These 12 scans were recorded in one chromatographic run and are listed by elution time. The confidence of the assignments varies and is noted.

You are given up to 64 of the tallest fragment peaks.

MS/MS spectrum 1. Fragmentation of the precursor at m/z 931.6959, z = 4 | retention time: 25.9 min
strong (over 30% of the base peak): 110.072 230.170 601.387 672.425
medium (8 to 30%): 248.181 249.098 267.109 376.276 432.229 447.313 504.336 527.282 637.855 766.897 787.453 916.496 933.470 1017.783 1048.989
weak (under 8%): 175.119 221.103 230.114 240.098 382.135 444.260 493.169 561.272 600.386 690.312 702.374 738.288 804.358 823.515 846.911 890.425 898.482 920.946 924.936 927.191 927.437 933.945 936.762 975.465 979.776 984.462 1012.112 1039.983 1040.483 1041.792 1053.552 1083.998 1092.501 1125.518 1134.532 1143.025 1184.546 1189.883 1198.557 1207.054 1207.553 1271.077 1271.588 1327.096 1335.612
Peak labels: 376.28 y1 +K[TMT6plex], 447.31 y2 +A, 504.34 y3 +G, 601.39 y4 +P, 672.43 y5 +A, 787.45 y6 +D, 916.50 y7 +E, 1053.55 y8 +H, 527.28 y8^2+, 432.23 b2 +[TMT6plex]-SD, 561.27 b3 +E, 690.31 b4 +E, 804.36 b5 +N, 637.86 b7^2+ +LK[TMT6plex], 702.37 b8^2+ +E, 766.90 b9^2+ +E, 846.91 b10^2+ +C[Carbamidomethyl], 890.43 b11^2+ +S, 933.95 b12^2+ +S, 984.46 b13^2+ +T, 1048.99 b14^2+ +E, 1092.50 b15^2+ +S, 1143.03 b16^2+ +T, 1207.05 b17^2+ +Q, 1271.08 b18^2+ +Q, 1335.61 b19^2+ +E, 1017.78 b22^3+ +HED, 898.48 y7-18, 924.94 b12-18^2+, 975.47 b13-18^2+, 1039.98 b14-18^2+, 1040.48 b14-17^2+, 1084.00 b15-17^2+, 1198.56 b17-17^2+, 1327.10 b19-17^2+, 927.19 precursor-17^4+, 230.11 int(TQ), 249.10 int(EH-18), 267.11 int(EH), 382.14 int(HED), 110.07 imm. H, 230.17 whole tag, 927.44 precursor-17^4+ M+1, 1207.55 b17^2+ M+1, 1271.59 b18^2+ M+1
Assignment: [TMT6plex]-SDEENLK[TMT6plex]EEC[Carbamidomethyl]SSTESTQQEHEDAPGAK[TMT6plex] via the M+1 peak
Posterior probability: 99%
Intensity explained: 83%; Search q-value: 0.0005

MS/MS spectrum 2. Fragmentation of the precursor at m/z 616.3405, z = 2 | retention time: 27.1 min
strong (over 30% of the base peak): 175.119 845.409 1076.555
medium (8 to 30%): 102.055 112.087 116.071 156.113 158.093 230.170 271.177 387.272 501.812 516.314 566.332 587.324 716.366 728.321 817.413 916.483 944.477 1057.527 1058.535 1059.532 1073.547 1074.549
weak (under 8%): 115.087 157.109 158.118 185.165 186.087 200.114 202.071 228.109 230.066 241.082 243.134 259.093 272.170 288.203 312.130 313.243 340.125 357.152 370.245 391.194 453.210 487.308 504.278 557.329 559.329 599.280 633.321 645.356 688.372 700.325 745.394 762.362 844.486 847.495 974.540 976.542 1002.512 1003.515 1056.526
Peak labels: 175.12 y1 +R, 288.20 y2 +I, 387.27 y3 +V, 516.31 y4 +E, 645.36 y5 +E, 587.32 b2 +[TMT6plex]-EK[Succinyl], 716.37 b3 +E, 845.41 b4 +E, 944.48 b5 +V, 157.11 y1-18, 158.09 y1-17, 271.18 y2-17, 370.25 y3-17, 559.33 a2, 688.37 a3, 817.41 a4, 916.48 a5, 241.08 int(EE-18), 259.09 int(EE), 102.06 imm. E, 112.09 imm. R-17, 230.17 whole tag
Assignment: [TMT6plex]-EK[Succinyl]EEVIR
Posterior probability: 90%
Intensity explained: 57%; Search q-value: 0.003

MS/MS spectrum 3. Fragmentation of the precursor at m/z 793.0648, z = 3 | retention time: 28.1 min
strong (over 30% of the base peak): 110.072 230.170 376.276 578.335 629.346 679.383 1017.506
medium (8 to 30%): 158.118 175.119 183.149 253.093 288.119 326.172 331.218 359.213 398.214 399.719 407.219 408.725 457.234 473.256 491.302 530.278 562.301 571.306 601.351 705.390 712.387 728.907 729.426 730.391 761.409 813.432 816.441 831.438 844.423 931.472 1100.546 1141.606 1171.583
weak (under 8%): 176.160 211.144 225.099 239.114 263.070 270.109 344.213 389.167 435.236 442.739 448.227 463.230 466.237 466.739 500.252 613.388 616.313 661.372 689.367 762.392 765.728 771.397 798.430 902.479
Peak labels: 376.28 y1 +K[TMT6plex], 491.30 y2 +D, 578.34 y3 +S, 679.38 y4 +T, 816.44 y5 +H, 408.73 y5^2+, 931.47 y6 +D, 466.24 y6^2+, 1141.61 y8 +PL, 571.31 y8^2+, 359.21 b1 +[TMT6plex]-E, 473.26 b2 +N, 530.28 b3 +G, 629.35 b4 +V, 730.39 b5 +T, 831.44 b6 +T, 902.48 b7 +A, 1017.51 b8 +D, 661.37 y4-18, 798.43 y5-18, 399.72 y5-18^2+, 457.23 y6-18^2+, 562.30 y8-18^2+, 712.39 b5-18, 813.43 b6-18, 1100.55 b9-64, 1171.58 b10-64, 331.22 a1, 601.35 a4, 771.40 precursor-64^3+, 183.15 int(PL-28), 211.14 int(PL), 225.10 int(DH-28), 239.11 int(HT), 253.09 int(DH), 263.07 int(DM[Oxidation]), 270.11 int(TAD-18), 288.12 int(TAD), 326.17 int(PLD), 389.17 int(TTAD), 463.23 int(PLDH), 110.07 imm. H, 230.17 whole tag, 466.74 y6^2+ M+1
Assignment: [TMT6plex]-ENGVTTADM[Oxidation]APLDHTSDK[TMT6plex] via the M+1 peak
Posterior probability: 99%
Intensity explained: 82%; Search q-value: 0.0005

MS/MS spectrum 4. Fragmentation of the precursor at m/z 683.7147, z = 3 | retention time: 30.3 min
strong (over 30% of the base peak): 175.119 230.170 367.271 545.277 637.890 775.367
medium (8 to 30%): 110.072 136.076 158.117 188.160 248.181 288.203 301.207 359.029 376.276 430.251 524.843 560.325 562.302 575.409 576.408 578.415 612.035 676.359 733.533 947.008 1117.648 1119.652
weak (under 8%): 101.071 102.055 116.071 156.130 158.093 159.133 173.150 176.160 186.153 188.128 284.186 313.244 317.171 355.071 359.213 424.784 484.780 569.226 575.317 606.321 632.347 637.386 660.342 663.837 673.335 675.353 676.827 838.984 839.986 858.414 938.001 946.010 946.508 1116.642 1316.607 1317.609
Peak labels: 376.28 y1 +K[TMT6plex], 733.53 y2 +K[TMT6plex], 367.27 y2^2+, 424.78 y3^2+ +D, 524.84 y5^2+ +SL, 637.89 y7^2+ +PE, 660.34 b3 +[TMT6plex]-DSK[Succinyl], 775.37 b4 +D, 1316.61 b9, 632.35 a3, 102.06 imm. E, 230.17 whole tag, 1317.61 b9 M+1
Assignment: [TMT6plex]-DSK[Succinyl]DPESLDK[TMT6plex]K[TMT6plex]
Posterior probability: 90%
Intensity explained: 43%; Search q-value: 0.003

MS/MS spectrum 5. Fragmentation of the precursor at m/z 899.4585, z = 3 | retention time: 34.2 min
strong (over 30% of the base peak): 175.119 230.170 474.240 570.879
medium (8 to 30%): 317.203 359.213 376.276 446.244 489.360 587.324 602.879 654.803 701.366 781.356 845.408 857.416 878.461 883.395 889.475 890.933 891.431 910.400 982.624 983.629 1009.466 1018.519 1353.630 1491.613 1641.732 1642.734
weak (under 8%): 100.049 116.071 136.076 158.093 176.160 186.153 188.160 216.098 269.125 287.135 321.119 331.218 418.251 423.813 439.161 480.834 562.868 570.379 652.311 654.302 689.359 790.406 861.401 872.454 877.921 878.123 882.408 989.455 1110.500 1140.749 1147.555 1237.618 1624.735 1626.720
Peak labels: 376.28 y1 +K[TMT6plex], 489.36 y2 +L, 423.81 y3^2+ +K[TMT6plex], 480.83 y4^2+ +N, 602.88 y6^2+ +PM[Oxidation], 359.21 b1 +[TMT6plex]-E, 474.24 b2 +D, 587.32 b3 +L, 701.37 b4 +N, 861.40 b5 +C[Carbamidomethyl], 989.46 b6 +Q, 1491.61 b10, 1140.75 y6-64, 570.88 y6-64^2+, 331.22 a1, 446.24 a2, 230.17 whole tag
Assignment: [TMT6plex]-EDLNC[Carbamidomethyl]QEEEDPM[Oxidation]NK[TMT6plex]LK[TMT6plex] via the M+1 peak
Posterior probability: 90%
Other candidates: [TMT6plex]-EDLNC[Carbamidomethyl]QEEEDP[Oxidation]MNK[TMT6plex]LK[TMT6plex] via the M+1 peak (10%)
Intensity explained: 44%; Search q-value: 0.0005

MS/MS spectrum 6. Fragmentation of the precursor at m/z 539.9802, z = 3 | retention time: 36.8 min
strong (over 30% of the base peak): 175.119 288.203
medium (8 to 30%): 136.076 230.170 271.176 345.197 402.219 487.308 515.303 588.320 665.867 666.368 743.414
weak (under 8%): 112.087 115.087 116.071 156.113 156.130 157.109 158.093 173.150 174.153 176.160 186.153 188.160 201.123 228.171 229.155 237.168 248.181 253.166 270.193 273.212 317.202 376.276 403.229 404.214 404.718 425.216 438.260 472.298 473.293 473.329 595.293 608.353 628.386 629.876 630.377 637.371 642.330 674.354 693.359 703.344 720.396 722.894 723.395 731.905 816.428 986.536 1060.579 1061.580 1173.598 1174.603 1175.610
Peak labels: 175.12 y1 +R, 288.20 y2 +L, 403.23 y3 +D, 438.26 y5^2+ +K[TMT6plex]D, 637.37 y9^2+, 345.20 b1 +[TMT6plex]-D, 402.22 b2 +G, 515.30 b3 +I, 628.39 b4 +I, 743.41 b5 +D, 608.35 b7^2+ +K[TMT6plex]D, 665.87 b8^2+ +D, 157.11 y1-18, 158.09 y1-17, 270.19 y2-18, 271.18 y2-17, 317.20 a1, 487.31 a3, 473.29 int(DK[TMT6plex]), 588.32 int(DK[TMT6plex]D), 703.34 int(DK[TMT6plex]DD), 112.09 imm. R-17, 230.17 whole tag, 666.37 b8^2+ M+1
Assignment: [TMT6plex]-DGIIDK[TMT6plex]DDLR
Posterior probability: 75%

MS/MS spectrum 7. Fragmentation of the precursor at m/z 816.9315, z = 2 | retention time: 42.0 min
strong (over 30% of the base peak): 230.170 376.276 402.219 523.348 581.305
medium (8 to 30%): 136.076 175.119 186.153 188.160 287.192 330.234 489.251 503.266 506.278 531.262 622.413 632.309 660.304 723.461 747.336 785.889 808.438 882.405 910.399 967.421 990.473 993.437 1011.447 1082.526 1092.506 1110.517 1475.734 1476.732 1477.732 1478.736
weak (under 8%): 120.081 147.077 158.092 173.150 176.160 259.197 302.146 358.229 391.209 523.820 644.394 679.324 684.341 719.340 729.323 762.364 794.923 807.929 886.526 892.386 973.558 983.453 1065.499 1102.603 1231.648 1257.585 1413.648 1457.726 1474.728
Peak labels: 376.28 y1 +K[TMT6plex], 523.35 y2 +F, 622.41 y3 +V, 723.46 y4 +T, 886.53 y5 +Y, 973.56 y6 +S, 1102.60 y7 +E, 1231.65 y8 +E, 287.19 b1 +[TMT6plex]-G, 402.22 b2 +D, 531.26 b3 +E, 660.30 b4 +E, 747.34 b5 +S, 910.40 b6 +Y, 1011.45 b7 +T, 1110.52 b8 +V, 1257.59 b9 +F, 729.32 b5-18, 892.39 b6-18, 993.44 b7-18, 1092.51 b8-18, 259.20 a1, 503.27 a3, 632.31 a4, 719.34 a5, 882.41 a6, 983.45 a7, 1082.53 a8, 807.93 precursor-18^2+, 120.08 imm. F, 136.08 imm. Y, 230.17 whole tag, 808.44 precursor-18^2+ M+1
Assignment: [TMT6plex]-GDEESYTVFK[TMT6plex]
Posterior probability: 99%
Intensity explained: 67%; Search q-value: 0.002; Termini: one end was not made by the enzyme

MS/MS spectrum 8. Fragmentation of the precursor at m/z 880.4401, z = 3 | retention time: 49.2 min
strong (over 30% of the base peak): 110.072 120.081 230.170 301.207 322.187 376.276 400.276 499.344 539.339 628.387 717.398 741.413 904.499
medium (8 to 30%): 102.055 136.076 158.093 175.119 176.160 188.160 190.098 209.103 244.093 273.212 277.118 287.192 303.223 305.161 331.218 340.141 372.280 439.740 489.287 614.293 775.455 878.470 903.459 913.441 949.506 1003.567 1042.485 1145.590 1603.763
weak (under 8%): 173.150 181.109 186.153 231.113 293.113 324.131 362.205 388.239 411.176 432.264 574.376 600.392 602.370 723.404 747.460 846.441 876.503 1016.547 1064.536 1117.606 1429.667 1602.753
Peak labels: 376.28 y1 +K[TMT6plex], 539.34 y2 +Y, 741.41 y3 +W[Oxidation], 878.47 y4 +H, 439.74 y4^2+, 949.51 y5 +A, 1064.54 y6 +D, 301.21 b1 +[TMT6plex]-A, 400.28 b2 +V, 499.34 b3 +V, 628.39 b4 +E, 775.46 b5 +F, 904.50 b6 +E, 1003.57 b7 +V, 1117.61 b8 +N, 723.40 y3-18, 1145.59 y7-18, 1042.49 b16-17^2+, 273.21 a1, 372.28 a2, 600.39 a4, 747.46 a5, 876.50 a6, 181.11 int(AH-28), 209.10 int(AH), 244.09 int(NE), 277.12 int(EF), 324.13 int(DAH), 340.14 int(HW[Oxidation]), 411.18 int(AHW[Oxidation]), 102.06 imm. E, 110.07 imm. H, 120.08 imm. F, 136.08 imm. Y, 230.17 whole tag
Assignment: [TMT6plex]-AVVEFEVNEDDVDAHW[Oxidation]YK[TMT6plex]
Posterior probability: 75%

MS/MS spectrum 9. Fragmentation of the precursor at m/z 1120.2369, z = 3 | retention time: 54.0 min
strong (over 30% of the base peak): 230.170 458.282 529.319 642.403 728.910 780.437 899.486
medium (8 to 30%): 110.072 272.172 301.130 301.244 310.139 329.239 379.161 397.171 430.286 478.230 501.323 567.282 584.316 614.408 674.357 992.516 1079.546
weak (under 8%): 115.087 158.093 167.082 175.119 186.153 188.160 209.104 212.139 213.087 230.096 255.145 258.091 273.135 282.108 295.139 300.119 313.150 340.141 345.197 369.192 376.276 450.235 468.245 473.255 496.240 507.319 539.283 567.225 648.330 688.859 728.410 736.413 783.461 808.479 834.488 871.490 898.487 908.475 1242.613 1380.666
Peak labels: 175.12 y1 +R, 272.17 y2 +P, 584.32 y5 +PTN, 780.44 y7 +PV, 992.52 y9 +PD, 1079.55 y10 +S, 1242.61 y11 +Y, 329.24 b1 +[TMT6plex]-V, 458.28 b2 +E, 529.32 b3 +A, 642.40 b4 +L, 899.49 b6 +PC[Carbamidomethyl], 158.09 y1-17, 255.15 y2-17, 369.19 y3-17, 301.24 a1, 430.29 a2, 501.32 a3, 614.41 a4, 871.49 a6, 209.10 int(AH), 213.09 int(PD), 230.10 int(PC[Carbamidomethyl]-28), 258.09 int(PC[Carbamidomethyl]), 273.14 int(HY-28), 282.11 int(PDS-18), 295.14 int(PTN-18), 300.12 int(PDS), 301.13 int(HY), 310.14 int(PPD), 313.15 int(PTN), 397.17 int(PPDS), 496.24 int(PPDSV), 567.23 int(PC[Carbamidomethyl]PPD), 567.28 int(PPDSVA), 110.07 imm. H, 230.17 whole tag
Assignment: [TMT6plex]-VEALPC[Carbamidomethyl]PPDSVALLDTAHYSPDPVPTNPR via the M+1 peak
Posterior probability: 90%
Intensity explained: 78%; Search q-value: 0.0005

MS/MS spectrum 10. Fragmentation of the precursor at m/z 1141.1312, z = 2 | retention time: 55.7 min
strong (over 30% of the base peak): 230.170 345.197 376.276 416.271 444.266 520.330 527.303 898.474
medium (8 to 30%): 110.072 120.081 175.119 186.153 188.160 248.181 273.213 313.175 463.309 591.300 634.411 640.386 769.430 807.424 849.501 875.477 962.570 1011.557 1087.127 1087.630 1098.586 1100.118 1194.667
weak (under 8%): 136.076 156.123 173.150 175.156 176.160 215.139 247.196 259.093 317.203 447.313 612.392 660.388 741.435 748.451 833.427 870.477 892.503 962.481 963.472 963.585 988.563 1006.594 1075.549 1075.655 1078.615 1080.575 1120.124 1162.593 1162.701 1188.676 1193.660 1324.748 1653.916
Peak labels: 376.28 y1 +K[TMT6plex], 463.31 y2 +S, 520.33 y3 +G, 892.50 y6 +TN[Deamidated]R, 345.20 b1 +[TMT6plex]-D, 444.27 b2 +V, 591.30 b3 +M[Oxidation], 833.43 b5 +LE, 1075.55 b7 +EL, 1162.59 b8 +S, 875.48 y6-17, 988.56 y7-17, 1188.68 y9-17, 527.30 b3-64, 640.39 b4-64, 769.43 b5-64, 898.47 b6-64, 1011.56 b7-64, 1098.59 b8-64, 317.20 a1, 416.27 a2, 215.14 int(LT), 259.09 int(EE), 230.17 whole tag
Assignment: [TMT6plex]-DVM[Oxidation]LEELSLLTN[Deamidated]RGSK[TMT6plex] via the M+1 peak
Posterior probability: 90%
Intensity explained: 65%

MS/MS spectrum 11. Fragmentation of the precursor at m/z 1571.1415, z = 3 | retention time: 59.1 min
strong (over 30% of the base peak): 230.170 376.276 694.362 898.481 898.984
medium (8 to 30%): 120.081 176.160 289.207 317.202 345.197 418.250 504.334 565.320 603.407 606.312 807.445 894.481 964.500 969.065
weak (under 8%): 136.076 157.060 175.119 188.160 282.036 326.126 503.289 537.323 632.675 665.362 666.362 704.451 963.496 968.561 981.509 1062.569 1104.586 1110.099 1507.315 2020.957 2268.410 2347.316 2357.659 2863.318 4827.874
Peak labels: 376.28 y1 +K[TMT6plex], 504.33 y2 +Q, 603.41 y3 +V, 704.45 y4 +T, 968.56 y13^2+, 317.20 b1 +[TMT6plex]-S, 418.25 b2 +T, 565.32 b3 +F, 694.36 b4 +E, 807.45 b5 +I, 894.48 b6 +S, 981.51 b7 +S, 963.50 b7-18, 1062.57 b8-18, 289.21 a1, 537.32 a3, 666.36 a4, 120.08 imm. F, 136.08 imm. Y, 230.17 whole tag, 964.50 b7-18 M+1, 969.07 y13^2+ M+1
Assignment: [TMT6plex]-STFEISSVQASDEGNYSVVVENSDGK[TMT6plex]QEAQFTLTVQK[TMT6plex] via the M+2 peak
Posterior probability: 65%
Other candidates: [TMT6plex]-STFEISSVQASDEGNYSVVVEN[Deamidated]SDGK[TMT6plex]QEAQFTLTVQK[TMT6plex] via the M+1 peak (5%); [TMT6plex]-STFEISSVQASDEGN[Deamidated]YSVVVENSDGK[TMT6plex]QEAQFTLTVQK[TMT6plex] via the M+1 peak (5%)

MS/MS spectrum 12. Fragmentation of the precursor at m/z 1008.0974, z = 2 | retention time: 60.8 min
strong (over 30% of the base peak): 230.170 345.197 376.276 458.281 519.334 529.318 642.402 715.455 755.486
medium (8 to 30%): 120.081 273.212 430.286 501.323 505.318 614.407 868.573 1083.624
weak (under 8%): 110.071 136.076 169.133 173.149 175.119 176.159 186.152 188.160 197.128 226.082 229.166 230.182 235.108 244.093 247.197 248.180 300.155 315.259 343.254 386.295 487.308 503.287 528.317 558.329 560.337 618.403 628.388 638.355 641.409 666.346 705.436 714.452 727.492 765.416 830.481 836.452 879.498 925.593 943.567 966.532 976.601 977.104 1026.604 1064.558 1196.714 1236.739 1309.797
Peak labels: 376.28 y1 +K[TMT6plex], 519.33 y2 +E[Methyl], 618.40 y3 +V, 715.46 y4 +P, 830.48 y5 +D, 943.57 y6 +L, 345.20 b1 +[TMT6plex]-D, 458.28 b2 +L, 529.32 b3 +A, 642.40 b4 +I, 755.49 b5 +L, 868.57 b6 +L, 925.59 b7 +G, 1026.60 y7-64, 1083.62 y8-64, 1196.71 y9-64, 1309.80 y10-64, 1236.74 b10-64, 430.29 a2, 501.32 a3, 614.41 a4, 727.49 a5, 169.13 int(PV-28), 197.13 int(PV), 230.17 whole tag
Assignment: [TMT6plex]-DLAILLGM[Oxidation]LDPVE[Methyl]K[TMT6plex]
Posterior probability: 90%
Intensity explained: 82%; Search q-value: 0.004

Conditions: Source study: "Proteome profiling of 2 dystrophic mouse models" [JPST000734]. Source organism: Mus musculus. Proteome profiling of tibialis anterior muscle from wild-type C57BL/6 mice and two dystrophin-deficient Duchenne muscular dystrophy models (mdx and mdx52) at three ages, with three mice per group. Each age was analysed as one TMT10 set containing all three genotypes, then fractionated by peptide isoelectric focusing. Sample details: strain: C57BL/6 background; material: tibialis anterior muscle; health: mixed: healthy and Duchenne muscular dystrophy models; time: 80 weeks of age; multiplexed genotypes: wild type, mdx, mdx52 (3 mice each); fraction: IEF fraction 23. The peptides result from digestion with trypsin. Mass spectrometer: Q Exactive. Fragmentation method: HCD.